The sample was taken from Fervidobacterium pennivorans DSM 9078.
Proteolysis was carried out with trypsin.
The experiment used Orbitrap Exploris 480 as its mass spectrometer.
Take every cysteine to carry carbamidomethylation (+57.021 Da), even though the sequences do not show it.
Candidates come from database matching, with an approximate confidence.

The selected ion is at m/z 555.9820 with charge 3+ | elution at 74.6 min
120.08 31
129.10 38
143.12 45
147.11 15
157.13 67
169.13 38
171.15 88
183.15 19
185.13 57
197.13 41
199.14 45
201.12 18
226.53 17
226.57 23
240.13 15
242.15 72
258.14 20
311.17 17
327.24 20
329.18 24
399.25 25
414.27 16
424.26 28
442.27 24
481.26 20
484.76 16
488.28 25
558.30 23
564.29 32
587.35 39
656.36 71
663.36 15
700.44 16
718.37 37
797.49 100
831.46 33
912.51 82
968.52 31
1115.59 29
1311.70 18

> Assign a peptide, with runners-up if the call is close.
#1 IAGIPVFHISELNQK - 99%

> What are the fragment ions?
147.11	y1
718.37	y6
831.46	y7
968.52	y8
484.76	y8++
1115.59	y9
558.30	y9++
1311.70	y11
656.36	y11++
185.13	b2
242.15	b3
129.10	y1-H2O
258.14	y2-NH3
157.13	a2
481.26	PVFH internal
120.08	imm. F
Probable second peptide in the scan: VVDPLVELAR, charge 2, m/z 555.83; its peaks: b2 199.14, y4 488.28, y5 587.35, y6 700.44, y7 797.49, y8 912.51